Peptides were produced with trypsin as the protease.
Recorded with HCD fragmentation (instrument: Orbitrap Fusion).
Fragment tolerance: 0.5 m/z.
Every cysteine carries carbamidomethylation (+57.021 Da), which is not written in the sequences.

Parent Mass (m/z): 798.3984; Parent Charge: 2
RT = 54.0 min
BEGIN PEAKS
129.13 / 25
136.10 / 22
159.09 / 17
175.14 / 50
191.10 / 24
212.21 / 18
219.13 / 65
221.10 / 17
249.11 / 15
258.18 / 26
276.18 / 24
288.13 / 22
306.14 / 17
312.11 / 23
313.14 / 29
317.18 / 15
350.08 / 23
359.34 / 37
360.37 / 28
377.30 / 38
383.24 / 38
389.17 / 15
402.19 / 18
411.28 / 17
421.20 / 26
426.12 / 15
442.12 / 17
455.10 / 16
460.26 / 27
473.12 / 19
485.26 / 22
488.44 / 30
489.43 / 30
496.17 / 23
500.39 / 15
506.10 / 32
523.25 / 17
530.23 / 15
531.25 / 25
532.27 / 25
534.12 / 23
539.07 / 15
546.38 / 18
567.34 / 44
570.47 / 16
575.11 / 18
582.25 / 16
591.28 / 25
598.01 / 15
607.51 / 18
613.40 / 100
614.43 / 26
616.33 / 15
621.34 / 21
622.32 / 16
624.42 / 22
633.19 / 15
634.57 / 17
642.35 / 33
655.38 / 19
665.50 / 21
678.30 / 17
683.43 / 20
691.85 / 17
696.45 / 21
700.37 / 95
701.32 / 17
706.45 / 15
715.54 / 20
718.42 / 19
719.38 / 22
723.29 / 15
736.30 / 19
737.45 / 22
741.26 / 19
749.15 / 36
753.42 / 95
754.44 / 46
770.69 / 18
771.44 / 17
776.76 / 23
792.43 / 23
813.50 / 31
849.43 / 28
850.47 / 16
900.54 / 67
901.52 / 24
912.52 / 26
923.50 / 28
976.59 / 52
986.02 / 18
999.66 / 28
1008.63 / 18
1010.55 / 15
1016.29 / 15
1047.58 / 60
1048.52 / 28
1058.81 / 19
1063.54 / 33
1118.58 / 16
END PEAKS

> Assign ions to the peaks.
175.14 is y1 | 317.18 is y3 | 613.40 is y6 | 700.37 is y7 | 813.50 is y8 | 900.54 is y9 | 1047.58 is y10 | 1118.58 is y11 | 219.13 is b2 | 306.14 is b3 | 377.30 is b4 | 696.45 is b7 | 683.43 is y7-NH3 | 288.13 is b3-H2O | 460.26 is b5-H2O | 531.25 is b6-H2O | 678.30 is b7-H2O | 191.10 is a2 | 614.43 is y6 isotope | 701.32 is y7 isotope | 901.52 is y9 isotope | 1048.52 is y10 isotope

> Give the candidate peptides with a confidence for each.
M(+15.99)ASATAFSLSPQAAAR
Certainty: 99%